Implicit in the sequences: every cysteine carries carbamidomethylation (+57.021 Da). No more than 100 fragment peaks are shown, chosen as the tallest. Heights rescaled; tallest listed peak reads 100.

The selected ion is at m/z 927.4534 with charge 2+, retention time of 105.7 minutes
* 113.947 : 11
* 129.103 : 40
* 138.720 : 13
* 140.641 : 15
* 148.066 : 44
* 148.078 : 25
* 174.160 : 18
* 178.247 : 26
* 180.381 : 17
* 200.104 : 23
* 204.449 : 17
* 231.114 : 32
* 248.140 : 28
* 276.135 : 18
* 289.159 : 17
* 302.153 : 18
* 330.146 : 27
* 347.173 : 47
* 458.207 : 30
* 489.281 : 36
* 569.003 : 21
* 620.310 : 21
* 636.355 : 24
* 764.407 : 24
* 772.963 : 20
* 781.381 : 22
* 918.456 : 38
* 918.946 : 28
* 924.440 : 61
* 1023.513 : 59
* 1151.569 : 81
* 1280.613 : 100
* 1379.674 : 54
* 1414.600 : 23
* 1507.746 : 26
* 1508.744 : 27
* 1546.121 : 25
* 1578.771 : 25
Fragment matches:
int. AQ: 200.104
a2: 248.140
b2: 276.135
y2: 289.159
b3-17: 330.146
b3: 347.173
b4-17: 458.207
y4: 489.281
y5: 636.355
y6: 764.407
y13-17^2: 781.381
prec-18^2: 918.456
prec-17^2: 918.946
y7: 924.440
y8: 1023.513
y9: 1151.569
y10: 1280.613
y11: 1379.674
y12: 1507.746
y12 isotope: 1508.744
y13: 1578.771
Top hit: QFAQVEQVCQFTVNR
Match probability: 99%
Also possible: -
Modifications: only the fixed ones; Calculated monoisotopic mass: 1852.8890 Da; Bond coverage: 11 of 14; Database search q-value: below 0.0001; From protein: LYSozyme (lys-8, Q09975); Protein positions: 241-255; Species: Caenorhabditis elegans; Precursor neutral mass: 1852.892 Da

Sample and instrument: Source organism: Caenorhabditis elegans. Conditions of this sample: material: whole body; genotype: wild type; treatment: Escherichia coli OP50 (control); time: 12 h post L4 (young adult); medium: peptone-free medium plates. Proteolytic enzyme: trypsin. The peptide ions were fragmented by HCD; the mass spectrometer was Orbitrap Fusion Lumos.